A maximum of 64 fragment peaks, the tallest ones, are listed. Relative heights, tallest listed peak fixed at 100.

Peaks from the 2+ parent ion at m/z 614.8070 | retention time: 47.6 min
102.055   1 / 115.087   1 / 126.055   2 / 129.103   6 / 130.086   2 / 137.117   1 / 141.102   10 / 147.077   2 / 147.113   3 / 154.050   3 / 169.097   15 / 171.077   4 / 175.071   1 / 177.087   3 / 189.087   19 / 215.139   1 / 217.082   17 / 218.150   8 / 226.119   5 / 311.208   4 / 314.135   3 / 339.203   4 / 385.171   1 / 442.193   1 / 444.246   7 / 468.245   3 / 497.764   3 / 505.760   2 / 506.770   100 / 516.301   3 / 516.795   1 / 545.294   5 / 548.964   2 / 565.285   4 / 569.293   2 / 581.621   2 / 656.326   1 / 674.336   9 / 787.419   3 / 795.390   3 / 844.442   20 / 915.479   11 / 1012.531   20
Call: SEPAGLETPEAK
ID confidence: 0.99
PTMs: none; Molecular formula: C52H85N13O21; Theoretical neutral mass: 1227.5983 Da; Share of listed intensity explained: 88%; Species: Homo sapiens; Observed mass: 1227.599 Da
Fragment annotation:
102.055,imm E
129.103,y1-H2O
130.086,y1-NH3
141.102,internal PA-CO
147.113,y1
169.097,internal PA
189.087,a2
217.082,b2
218.150,y2
226.119,internal PAG
314.135,b3
339.203,internal PAGL
385.171,b4
442.193,b5
444.246,y4
468.245,internal PAGLE
497.764,y10-H2O^2
506.770,y10^2
545.294,y5
569.293,internal PAGLET
656.326,y6-H2O
674.336,y6
787.419,y7
844.442,y8
915.479,y9
1012.531,y10

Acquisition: Source organism: Homo sapiens. Sample details: material: cells; strain: 143B.TK- and its rho0 derivative (mixed); method: SILAC labelling, Q Exactive; silac mix: rho0 cells versus parental 143B.TK- cells; extract: TiO2 phosphopeptide enrichment. Frag. method: HCD.